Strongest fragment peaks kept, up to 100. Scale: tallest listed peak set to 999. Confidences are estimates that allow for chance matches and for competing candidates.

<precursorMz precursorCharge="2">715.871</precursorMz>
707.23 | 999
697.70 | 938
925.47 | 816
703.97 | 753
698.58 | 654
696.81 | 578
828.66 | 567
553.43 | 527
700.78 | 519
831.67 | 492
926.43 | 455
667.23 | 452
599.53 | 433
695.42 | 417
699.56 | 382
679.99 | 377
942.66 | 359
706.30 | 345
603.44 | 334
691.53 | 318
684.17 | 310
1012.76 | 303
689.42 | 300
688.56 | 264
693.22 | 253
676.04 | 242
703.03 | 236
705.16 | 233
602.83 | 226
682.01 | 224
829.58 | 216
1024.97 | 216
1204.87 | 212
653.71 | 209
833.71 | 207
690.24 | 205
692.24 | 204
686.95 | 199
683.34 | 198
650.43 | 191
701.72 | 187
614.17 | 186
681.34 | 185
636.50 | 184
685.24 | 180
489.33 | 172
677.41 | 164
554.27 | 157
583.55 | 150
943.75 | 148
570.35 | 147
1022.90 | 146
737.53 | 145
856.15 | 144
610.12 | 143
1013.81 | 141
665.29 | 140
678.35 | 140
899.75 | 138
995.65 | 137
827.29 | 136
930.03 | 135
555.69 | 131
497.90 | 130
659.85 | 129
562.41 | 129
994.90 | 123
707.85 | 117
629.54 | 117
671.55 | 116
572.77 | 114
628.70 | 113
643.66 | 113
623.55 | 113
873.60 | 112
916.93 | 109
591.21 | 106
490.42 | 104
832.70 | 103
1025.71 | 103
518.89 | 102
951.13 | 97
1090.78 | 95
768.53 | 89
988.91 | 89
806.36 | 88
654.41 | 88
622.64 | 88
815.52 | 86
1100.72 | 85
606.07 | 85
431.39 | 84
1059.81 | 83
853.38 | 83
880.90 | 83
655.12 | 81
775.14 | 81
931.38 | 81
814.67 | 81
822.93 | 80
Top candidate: LLDM[+15.9949]NPNQASIAK
Confidence: secure
Could also be: -
Modified residues: oxidation on M4; Formula: C60H103N17O21S; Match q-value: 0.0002; Measured neutral mass: 1429.727 Da; Order taken from the database: D3-M4, P6-S10, I11-K13
What each peak is:
| m/z | ion |
|---|---|
| 489.33 | b4 or y5 |
| 603.44 | b5 |
| 707.23 | precursor-H2O²⁺ |
| 828.66 | y8 |
| 829.58 | y8 iso1 |
| 942.66 | y9 |
| 943.75 | y9 iso1 |
| 995.65 | b9-H2O |
| 1100.72 | b10 |
| 1204.87 | y11 |

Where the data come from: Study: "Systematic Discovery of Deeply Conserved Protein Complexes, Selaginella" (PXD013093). Source species: Selaginella moellendorffii. Co-fractionation mass spectrometry of a native protein extract from the spike moss Selaginella moellendorffii to discover conserved protein complexes. One extract from green tissue was separated by size exclusion chromatography and by a triple-column ion exchange series, and each fraction was analysed by LC-MS/MS. Sample conditions: run type: fraction series; material: green tissue; extract: native protein extract, size exclusion chromatography; fraction: SEC fraction 03. For digestion, trypsin was used. Measured on Orbitrap Fusion Lumos. Fragment tolerance: 0.5 m/z.